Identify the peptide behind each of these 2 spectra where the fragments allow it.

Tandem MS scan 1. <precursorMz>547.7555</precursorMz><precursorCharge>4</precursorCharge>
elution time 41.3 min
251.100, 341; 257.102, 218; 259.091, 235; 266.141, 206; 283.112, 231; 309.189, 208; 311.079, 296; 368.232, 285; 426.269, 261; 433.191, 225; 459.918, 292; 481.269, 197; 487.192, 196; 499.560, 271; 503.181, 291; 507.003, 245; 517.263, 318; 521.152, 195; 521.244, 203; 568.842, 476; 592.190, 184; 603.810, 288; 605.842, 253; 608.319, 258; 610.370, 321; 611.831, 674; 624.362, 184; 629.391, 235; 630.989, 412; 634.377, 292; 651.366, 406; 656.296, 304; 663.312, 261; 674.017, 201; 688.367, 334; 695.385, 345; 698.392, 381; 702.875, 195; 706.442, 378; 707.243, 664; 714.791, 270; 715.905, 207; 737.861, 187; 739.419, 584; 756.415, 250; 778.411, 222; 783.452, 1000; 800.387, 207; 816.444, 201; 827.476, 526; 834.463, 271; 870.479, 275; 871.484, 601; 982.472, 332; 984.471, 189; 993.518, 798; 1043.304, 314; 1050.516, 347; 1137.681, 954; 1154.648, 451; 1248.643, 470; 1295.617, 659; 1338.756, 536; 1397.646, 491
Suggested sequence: M(ox)EDEADSEEGLDLKGGHVIK
Chance of being right: 0.90
Fragment ions: 568.842 (y11(2+)) | 610.370 (y6) | 426.269 (y8(2+)) | 521.152 (b4) | 624.362 (y12-H2O(2+)) | 592.190 (b5)

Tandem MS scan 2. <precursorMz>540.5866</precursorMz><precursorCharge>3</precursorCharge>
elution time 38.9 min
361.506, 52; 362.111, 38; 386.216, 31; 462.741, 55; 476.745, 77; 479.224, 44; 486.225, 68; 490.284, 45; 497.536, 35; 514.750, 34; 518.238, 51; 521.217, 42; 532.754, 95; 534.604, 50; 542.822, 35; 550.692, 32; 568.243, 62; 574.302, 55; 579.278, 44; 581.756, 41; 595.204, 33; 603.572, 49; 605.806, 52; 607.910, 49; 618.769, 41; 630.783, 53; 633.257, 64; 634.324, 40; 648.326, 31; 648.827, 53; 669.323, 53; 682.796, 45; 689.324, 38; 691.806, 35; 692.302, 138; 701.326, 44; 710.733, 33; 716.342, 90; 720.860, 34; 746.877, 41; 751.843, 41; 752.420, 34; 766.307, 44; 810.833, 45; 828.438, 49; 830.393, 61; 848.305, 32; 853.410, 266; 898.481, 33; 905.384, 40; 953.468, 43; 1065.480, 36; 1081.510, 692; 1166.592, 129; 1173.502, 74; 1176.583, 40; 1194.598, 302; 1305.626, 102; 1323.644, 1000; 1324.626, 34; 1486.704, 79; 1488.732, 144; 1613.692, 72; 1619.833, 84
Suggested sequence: (pyro)-QVRPDHHVEIEYD
Chance of being right: 0.70
Alternative assignments: something unlisted 0.30
Fragment ions: 1323.644 (b11) | 1081.510 (b9) | 1194.598 (b10) | 853.410 (b7) | 1305.626 (b11-H2O) | 532.754 (b9-NH3(2+)) | 716.342 (b6) | 1486.704 (b12) | 476.745 (b8(2+)) | 579.278 (b5) | 521.217 (y4-H2O) | 1176.583 (b10-H2O)

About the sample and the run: The sample analysed here came from Sus scrofa domesticus. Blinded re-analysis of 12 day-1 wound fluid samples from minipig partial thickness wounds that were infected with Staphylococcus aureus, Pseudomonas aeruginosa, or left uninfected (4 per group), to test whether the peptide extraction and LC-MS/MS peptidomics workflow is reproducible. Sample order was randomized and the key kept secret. Wound fluid from dressings; 500 µg protein in 6 M urea/RapiGest, 30 kDa filtrate kept as peptidome, C18 spin column cleanup; Evosep One, 15 cm C18, 30 samples/day, timsTOF HT DDA-PASEF. Sample details: material: wound fluid from dressing; time: 24 hours post infection (day 1); extract: endogenous peptides (30 kDa filtrate). The peptides come from proteins digested with trypsin. The mass spectrometer used for acquisition was timsTOF HT.